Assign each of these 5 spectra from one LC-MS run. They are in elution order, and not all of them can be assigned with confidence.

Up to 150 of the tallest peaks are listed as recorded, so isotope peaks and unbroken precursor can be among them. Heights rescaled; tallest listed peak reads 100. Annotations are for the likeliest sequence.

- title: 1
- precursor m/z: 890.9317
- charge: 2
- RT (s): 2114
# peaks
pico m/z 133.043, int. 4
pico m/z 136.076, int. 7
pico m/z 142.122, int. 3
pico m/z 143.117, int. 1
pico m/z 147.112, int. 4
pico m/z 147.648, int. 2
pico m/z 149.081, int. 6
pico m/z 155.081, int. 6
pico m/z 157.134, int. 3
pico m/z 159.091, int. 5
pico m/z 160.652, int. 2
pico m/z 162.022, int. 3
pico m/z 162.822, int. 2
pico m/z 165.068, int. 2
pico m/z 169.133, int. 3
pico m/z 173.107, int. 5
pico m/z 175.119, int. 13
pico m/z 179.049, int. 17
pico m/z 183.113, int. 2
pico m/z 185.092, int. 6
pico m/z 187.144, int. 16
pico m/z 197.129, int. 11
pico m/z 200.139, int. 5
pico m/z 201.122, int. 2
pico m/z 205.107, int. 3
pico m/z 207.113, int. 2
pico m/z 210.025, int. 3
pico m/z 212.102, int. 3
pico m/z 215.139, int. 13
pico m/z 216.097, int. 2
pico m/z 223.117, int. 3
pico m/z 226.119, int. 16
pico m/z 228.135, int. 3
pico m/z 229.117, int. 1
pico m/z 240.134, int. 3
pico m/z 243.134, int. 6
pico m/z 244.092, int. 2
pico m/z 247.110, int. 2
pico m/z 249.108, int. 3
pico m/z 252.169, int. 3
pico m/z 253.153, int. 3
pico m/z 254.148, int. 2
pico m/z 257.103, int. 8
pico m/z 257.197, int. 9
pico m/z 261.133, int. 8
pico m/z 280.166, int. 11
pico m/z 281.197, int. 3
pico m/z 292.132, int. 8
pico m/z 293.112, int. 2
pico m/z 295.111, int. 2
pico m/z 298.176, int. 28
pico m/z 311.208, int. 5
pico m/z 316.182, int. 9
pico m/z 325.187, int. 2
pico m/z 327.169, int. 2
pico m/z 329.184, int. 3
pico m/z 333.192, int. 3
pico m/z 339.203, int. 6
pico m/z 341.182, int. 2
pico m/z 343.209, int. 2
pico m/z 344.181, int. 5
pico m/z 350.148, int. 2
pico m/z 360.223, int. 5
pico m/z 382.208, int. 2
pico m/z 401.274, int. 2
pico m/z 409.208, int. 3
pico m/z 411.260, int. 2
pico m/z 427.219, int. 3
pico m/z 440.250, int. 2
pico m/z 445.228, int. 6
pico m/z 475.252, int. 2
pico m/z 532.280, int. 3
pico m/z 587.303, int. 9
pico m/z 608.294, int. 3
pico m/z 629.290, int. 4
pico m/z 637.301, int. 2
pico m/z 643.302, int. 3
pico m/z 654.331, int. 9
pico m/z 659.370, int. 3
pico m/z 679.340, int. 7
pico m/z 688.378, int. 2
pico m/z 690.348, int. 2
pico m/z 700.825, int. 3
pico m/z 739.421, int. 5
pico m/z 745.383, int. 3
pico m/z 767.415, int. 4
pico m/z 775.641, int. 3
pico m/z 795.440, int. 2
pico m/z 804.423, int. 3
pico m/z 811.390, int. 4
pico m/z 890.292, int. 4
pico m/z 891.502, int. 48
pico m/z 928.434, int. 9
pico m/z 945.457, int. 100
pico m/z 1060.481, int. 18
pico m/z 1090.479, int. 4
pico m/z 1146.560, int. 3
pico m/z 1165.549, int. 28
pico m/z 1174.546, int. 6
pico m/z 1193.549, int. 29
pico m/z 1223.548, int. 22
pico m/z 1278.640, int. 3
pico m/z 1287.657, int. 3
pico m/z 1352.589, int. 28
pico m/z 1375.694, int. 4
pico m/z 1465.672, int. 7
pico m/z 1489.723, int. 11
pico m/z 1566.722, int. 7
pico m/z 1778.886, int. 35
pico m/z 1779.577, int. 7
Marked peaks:
945.457 → y8
1352.589 → y11
298.176 → b3-H2O
1223.548 → y10
1060.481 → y9
179.049 → y1
187.144 → a2
215.139 → b2
197.129 → b2-H2O
1489.723 → b13
654.331 → int PNRTAN
928.434 → y8-NH3
292.132 → y2
1465.672 → y12
136.076 → Y immonium
679.340 → b12-H2O 2+
1566.722 → y13
243.134 → int IE
445.228 → int TTIE
200.139 → int NI-CO
344.181 → int TIE
1375.694 → b12
133.043 → C(cam) immonium
228.135 → int NI
212.102 → int PN
411.260 → b4-H2O
293.112 → int EY
Match: ITTIEYDPNRTANIC(cam), 99%
Precursor error: +1.5 ppm | Cleavages seen: 9 of 14 | Order not shown by the fragments: I1-T2, P8-A12

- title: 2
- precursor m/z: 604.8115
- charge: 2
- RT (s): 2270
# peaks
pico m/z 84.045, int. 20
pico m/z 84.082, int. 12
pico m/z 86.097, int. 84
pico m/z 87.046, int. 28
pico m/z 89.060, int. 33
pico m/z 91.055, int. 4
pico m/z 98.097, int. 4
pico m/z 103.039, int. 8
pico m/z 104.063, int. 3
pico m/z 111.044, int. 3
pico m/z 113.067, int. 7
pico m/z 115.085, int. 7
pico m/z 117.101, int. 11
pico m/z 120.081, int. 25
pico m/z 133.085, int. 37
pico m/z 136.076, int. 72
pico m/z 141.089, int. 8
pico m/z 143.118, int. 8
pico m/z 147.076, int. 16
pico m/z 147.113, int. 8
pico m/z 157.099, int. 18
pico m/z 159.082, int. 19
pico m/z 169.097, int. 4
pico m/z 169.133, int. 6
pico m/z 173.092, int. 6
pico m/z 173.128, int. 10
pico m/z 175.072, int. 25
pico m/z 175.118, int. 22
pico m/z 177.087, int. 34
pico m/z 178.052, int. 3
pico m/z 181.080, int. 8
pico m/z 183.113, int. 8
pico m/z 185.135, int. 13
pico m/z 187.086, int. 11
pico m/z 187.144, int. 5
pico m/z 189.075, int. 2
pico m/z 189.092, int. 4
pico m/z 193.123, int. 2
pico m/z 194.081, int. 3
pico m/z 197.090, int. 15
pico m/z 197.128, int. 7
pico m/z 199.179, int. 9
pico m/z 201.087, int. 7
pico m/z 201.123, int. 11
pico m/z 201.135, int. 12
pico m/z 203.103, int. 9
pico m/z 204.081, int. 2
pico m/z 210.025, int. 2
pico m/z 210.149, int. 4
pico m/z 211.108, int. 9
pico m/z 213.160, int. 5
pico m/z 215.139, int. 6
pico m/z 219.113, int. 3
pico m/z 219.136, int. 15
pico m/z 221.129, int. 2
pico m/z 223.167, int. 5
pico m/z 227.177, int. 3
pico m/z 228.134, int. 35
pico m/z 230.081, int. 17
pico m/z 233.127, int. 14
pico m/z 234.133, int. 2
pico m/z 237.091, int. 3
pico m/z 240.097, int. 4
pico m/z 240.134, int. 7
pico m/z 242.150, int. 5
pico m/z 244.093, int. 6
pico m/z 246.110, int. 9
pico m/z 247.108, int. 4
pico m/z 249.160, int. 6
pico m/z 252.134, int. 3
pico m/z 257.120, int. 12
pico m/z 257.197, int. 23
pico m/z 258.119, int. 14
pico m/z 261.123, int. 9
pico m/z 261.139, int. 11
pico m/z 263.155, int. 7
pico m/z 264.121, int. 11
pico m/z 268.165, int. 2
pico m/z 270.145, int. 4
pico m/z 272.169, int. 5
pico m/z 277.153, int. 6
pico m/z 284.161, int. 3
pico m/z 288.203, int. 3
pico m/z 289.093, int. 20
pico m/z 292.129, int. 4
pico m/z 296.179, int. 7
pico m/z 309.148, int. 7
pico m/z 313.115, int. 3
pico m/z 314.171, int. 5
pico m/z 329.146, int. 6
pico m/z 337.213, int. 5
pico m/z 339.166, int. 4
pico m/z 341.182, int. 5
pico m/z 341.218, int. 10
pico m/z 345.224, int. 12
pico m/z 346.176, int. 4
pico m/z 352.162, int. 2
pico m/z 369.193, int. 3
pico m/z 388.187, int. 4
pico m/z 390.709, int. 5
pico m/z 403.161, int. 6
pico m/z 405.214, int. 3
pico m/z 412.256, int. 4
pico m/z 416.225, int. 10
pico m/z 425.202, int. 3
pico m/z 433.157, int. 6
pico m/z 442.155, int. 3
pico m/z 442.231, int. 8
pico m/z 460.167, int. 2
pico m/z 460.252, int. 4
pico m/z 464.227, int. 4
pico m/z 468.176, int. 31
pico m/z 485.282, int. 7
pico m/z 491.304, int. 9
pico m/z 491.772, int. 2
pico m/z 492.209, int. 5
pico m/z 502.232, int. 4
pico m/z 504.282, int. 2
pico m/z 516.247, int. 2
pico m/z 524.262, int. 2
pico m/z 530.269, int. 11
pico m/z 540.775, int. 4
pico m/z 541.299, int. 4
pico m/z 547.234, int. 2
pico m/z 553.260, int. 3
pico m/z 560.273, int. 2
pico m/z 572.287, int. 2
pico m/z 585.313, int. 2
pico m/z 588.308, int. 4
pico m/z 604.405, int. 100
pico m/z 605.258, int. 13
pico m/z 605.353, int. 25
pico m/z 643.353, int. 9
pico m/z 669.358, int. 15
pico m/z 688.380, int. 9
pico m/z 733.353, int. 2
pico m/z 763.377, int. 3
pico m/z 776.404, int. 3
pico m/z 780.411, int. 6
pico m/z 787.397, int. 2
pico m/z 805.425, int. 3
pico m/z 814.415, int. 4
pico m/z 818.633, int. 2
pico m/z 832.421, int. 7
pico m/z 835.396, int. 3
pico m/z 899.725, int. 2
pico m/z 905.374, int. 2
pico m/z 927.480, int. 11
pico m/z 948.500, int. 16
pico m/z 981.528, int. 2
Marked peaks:
86.097 → L/I immonium
136.076 → Y immonium
228.134 → b2
177.087 → y2
84.045 → E-H2O immonium
669.358 → b6
264.121 → y3
927.480 → b8-H2O
341.218 → b3
246.110 → y3-H2O
211.108 → b2-NH3
442.231 → int QLAE
832.421 → b7
329.146 → int AEQ
314.171 → int LAE
492.209 → int AEQY
541.299 → b5
814.415 → b7-H2O
412.256 → b4
405.214 → int QYL
524.262 → b5-NH3
Match: VQLAEQYLSSA, 99%
Precursor error: -0.0 ppm | Cleavages seen: 8 of 10 | Order not shown by the fragments: V1-Q2, S10-A11

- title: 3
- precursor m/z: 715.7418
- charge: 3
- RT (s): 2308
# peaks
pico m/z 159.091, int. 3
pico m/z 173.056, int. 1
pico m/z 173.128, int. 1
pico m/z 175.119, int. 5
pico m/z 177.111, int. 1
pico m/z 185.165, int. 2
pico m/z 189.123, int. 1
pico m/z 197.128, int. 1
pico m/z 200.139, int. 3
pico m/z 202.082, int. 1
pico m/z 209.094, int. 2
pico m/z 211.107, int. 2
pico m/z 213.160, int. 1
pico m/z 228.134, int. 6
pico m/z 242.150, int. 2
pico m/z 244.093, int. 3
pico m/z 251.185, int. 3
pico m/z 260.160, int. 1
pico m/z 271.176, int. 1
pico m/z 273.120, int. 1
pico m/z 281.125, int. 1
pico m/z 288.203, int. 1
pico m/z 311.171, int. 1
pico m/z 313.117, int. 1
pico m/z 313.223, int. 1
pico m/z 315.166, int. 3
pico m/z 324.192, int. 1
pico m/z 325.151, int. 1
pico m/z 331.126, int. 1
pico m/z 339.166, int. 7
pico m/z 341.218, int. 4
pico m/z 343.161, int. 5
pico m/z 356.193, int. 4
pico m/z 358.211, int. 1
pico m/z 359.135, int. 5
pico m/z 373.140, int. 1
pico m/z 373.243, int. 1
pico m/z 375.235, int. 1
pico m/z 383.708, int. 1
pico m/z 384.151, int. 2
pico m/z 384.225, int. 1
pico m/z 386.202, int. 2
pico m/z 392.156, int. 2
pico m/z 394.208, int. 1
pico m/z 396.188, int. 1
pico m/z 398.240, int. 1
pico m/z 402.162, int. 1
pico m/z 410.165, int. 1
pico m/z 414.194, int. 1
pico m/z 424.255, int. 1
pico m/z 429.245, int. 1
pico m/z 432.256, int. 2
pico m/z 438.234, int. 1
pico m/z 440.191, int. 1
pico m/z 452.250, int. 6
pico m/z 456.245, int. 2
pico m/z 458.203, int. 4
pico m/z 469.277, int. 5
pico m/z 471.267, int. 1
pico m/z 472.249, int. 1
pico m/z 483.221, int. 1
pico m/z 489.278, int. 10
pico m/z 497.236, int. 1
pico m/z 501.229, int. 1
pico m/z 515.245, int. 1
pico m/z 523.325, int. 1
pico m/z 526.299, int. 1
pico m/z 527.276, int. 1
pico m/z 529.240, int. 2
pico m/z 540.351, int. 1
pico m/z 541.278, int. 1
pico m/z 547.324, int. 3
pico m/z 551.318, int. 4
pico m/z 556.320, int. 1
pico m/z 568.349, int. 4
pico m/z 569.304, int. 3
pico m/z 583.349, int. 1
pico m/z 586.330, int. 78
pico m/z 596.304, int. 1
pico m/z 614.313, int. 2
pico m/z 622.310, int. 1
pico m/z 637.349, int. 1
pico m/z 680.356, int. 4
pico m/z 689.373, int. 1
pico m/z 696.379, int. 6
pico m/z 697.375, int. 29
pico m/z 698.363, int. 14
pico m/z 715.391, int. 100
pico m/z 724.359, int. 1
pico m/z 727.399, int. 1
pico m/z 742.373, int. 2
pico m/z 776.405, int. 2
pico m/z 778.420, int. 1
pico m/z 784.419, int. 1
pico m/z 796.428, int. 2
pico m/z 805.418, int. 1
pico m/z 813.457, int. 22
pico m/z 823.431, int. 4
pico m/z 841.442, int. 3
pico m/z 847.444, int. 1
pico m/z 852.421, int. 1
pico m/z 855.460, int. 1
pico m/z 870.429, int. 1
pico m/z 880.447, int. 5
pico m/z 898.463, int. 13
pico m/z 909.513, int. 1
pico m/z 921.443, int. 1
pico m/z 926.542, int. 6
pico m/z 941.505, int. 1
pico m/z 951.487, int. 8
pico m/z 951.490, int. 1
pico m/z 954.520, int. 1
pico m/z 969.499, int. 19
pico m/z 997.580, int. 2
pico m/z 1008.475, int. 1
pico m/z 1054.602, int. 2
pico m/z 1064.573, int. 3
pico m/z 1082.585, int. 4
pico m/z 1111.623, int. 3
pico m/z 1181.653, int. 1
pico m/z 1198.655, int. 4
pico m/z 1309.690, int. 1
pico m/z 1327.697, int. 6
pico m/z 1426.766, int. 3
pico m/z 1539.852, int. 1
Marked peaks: nothing assigned
Match: no confident match

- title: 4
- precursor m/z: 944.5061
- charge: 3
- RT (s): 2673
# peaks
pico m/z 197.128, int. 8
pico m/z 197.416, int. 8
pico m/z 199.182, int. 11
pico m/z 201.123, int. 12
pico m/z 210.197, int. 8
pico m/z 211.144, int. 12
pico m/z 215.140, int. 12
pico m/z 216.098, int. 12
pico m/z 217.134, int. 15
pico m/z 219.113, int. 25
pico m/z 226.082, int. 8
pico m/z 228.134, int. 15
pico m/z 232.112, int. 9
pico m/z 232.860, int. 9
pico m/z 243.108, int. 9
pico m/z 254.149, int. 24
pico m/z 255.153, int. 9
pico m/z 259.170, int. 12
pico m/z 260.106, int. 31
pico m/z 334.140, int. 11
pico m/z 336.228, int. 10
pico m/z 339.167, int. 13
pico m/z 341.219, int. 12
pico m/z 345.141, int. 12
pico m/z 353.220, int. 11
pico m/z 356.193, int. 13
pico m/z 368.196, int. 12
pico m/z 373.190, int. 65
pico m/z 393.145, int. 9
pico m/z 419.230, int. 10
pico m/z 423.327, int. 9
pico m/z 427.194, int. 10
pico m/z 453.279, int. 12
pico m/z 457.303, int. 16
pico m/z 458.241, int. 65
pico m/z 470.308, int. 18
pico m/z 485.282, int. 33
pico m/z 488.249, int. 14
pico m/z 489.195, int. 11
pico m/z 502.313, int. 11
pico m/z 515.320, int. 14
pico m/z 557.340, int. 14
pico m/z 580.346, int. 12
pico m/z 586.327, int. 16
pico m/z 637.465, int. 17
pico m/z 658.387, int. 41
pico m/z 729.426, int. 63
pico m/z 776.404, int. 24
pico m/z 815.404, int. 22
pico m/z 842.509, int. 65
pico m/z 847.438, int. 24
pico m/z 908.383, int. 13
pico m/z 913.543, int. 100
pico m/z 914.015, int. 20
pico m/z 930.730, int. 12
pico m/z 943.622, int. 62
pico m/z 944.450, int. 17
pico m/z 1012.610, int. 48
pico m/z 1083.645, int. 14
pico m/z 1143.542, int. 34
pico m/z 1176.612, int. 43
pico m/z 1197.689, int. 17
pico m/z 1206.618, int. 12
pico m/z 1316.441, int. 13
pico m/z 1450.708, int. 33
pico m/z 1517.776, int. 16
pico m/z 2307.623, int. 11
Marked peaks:
913.543 → y9
842.509 → y8
729.426 → y7
1012.610 → y10
658.387 → y6
219.113 → b2
914.015 → y18 2+
470.308 → y4
1197.689 → y12
488.249 → int PFDK
557.340 → y5
1083.645 → y11
356.193 → int NQL
453.279 → y4-NH3
489.195 → int EPFD
419.230 → b4
Match: AFVTTNQLEPFDKAANAVALATSPVVR at M+1, 45%; or AFVTTN(deam)QLEPFDKAANAVALATSPVVR, 35%; or AFVTTNQ(deam)LEPFDKAANAVALATSPVVR, 10%
The extra dalton could be deamidation or an isotope peak.

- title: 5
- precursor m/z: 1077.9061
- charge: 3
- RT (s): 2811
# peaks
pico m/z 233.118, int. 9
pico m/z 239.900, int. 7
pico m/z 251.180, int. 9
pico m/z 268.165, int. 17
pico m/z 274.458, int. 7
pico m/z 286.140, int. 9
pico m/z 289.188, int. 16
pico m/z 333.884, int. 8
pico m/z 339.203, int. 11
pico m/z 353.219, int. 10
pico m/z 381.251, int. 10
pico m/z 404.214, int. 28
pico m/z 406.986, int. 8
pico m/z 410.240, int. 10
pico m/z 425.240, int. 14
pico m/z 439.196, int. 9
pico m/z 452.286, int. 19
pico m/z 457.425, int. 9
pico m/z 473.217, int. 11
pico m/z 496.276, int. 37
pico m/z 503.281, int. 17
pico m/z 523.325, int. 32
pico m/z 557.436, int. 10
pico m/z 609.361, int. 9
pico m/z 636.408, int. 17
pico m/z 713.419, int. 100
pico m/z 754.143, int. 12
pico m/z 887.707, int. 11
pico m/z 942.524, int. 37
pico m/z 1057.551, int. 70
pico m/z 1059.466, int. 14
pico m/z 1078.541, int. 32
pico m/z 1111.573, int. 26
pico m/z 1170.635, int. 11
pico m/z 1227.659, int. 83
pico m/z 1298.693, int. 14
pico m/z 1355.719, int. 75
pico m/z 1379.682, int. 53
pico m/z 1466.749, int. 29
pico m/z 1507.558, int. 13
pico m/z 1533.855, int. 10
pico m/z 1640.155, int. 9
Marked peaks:
713.419 → y7
1227.659 → y12
1355.719 → y14
1057.551 → y10
496.276 → int PVALD
942.524 → y9
523.325 → b6
1466.749 → y15-NH3
404.214 → y4
452.286 → b5
636.408 → b7
503.281 → y5
268.165 → int PVA
289.188 → y3
425.240 → int PIVD
1298.693 → y13
1170.635 → y11
339.203 → int QPI
381.251 → int ALPV
353.219 → b4
609.361 → int PVALDL
286.140 → int GID
Match: AALPVALDLEQQAENALQGAGIDTQPIVDAAK at M+1, 85%; or something unlisted, 15%
Cleavages seen: 14 of 31 | Order not shown by the fragments: A1-P4, D8-Q18, T24-Q25, P26-I27, A30-K32

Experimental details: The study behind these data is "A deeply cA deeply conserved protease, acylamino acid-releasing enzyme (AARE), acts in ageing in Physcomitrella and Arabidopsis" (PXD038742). The study examines the role of acylamino acid-releasing enzymes (AARE), proteases acting on oxidized proteins, in plant ageing in the moss Physcomitrella and in Arabidopsis. Proteomics here covers immunoprecipitations of Citrine-tagged PpAARE isoforms from Physcomitrella protonema to identify the tagged protein and its interaction partners, including other AARE isoforms. Conditions of this sample: organism: Physcomitrella patens. Digestion protease: trypsin. Recorded on Q Exactive.